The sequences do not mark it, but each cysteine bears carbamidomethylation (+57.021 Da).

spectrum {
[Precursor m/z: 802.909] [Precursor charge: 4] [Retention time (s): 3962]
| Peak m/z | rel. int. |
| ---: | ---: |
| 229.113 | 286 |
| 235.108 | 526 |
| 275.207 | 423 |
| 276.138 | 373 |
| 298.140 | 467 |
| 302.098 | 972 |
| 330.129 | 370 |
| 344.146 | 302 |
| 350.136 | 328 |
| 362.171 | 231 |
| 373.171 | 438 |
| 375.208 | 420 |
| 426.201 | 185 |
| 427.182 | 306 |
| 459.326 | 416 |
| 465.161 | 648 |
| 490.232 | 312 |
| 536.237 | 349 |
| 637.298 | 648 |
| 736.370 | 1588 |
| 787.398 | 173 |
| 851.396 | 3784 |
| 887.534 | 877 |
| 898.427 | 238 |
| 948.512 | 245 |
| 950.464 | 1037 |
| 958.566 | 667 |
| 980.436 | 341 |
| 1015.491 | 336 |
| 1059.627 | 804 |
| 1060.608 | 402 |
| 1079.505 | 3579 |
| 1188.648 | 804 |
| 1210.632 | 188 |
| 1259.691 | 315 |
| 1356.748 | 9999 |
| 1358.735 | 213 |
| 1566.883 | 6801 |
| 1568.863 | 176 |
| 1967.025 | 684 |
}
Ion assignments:
* 275.207 = y2
* 459.326 = y4
* 887.534 = y8
* 958.566 = y9
* 1059.627 = y10
* 1188.648 = y11
* 1259.691 = y12
* 1356.748 = y13
* 1566.883 = y15
* 948.512 = y18++
* 1967.025 = y19
* 276.138 = b2
* 375.208 = b3
* 490.232 = b4
* 637.298 = b5
* 736.370 = b6
* 851.396 = b7
* 426.201 = b7++
* 950.464 = b8
* 1079.505 = b9
* 787.398 = b7-CH4SO
* 235.108 = YA internal
* 298.140 = PAE internal
* 302.098 = ADD internal
* 330.129 = DDV internal
* 344.146 = DVE internal
* 350.136 = YAD internal
* 362.171 = VDF internal
* 373.171 = AETA internal
* 427.182 = DDVP internal
* 465.161 = YADD internal
Best candidate: M[Oxidation]KVDFVDVEYADDVPLPAETASQNVALKK, probability 0.99
Explained intensity: 94% | Backbone bonds with an ion: 19 of 28 | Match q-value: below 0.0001

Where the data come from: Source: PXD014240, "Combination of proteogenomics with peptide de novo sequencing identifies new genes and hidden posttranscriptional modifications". The sample was prepared from Sordaria macrospora. Experimental condition: strain: R19027 (wild type); genotype: wild type; genome: PRJNA391581; material: mycelium; time: 7 days; medium: BMM liquid medium; method: trypsin digestion, pH 8. Protease used: trypsin.